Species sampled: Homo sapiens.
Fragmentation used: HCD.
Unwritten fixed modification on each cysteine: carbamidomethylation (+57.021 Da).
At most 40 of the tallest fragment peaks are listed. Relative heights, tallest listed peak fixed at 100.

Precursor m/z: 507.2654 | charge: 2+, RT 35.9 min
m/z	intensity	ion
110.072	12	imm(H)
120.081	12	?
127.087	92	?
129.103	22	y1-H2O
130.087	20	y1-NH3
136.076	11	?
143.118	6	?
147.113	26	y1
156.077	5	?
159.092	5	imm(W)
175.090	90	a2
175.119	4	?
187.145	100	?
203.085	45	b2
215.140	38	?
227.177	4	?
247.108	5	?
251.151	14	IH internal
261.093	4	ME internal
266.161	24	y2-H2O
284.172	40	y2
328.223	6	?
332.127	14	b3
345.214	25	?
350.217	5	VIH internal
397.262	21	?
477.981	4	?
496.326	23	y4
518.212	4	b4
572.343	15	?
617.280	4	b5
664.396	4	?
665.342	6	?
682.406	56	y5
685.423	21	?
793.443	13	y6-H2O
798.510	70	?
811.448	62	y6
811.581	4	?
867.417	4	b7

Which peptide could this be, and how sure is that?
- AMEWVIHK	99%

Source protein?
PRELI domain containing protein 3B (PRELID3B, Q9Y3B1), residues 159 to 166.